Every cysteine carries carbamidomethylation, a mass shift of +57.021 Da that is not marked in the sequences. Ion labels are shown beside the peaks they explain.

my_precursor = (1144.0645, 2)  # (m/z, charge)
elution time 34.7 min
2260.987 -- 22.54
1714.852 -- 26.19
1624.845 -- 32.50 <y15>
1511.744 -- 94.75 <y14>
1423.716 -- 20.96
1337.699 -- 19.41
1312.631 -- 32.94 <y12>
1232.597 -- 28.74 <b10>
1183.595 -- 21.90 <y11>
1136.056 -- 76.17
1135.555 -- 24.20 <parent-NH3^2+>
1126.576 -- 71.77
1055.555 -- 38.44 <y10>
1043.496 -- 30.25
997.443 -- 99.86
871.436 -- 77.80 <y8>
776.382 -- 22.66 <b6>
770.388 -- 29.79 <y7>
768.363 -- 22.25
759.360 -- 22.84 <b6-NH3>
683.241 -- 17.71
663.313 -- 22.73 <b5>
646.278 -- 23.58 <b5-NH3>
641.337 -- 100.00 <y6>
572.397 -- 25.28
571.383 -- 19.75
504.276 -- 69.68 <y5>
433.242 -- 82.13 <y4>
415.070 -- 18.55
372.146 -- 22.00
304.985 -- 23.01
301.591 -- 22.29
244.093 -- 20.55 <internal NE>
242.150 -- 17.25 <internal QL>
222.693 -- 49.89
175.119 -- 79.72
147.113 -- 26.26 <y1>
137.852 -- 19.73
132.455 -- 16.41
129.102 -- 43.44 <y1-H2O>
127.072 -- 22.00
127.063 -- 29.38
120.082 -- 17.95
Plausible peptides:
  KYNEQLAQEQALTEHANATK	99%
Modified residues: none | Formula: C97H155N29O35 | Calculated mass: 2286.1240 Da | Precursor mass error: -4.2 ppm | Bond coverage: 11 of 19 | Precursor neutral mass: 2286.114 Da | Order taken from the database: K1-Q5, A7-Q8, A11-L12, N17-T19

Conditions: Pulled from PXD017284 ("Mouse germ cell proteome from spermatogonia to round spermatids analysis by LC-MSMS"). Taxon: Mus musculus. The sample: material: male germ cells; fraction: fraction 1. The proteins had been digested by trypsin. For these measurements the instrument was Q Exactive HF and fragmentation was done by HCD.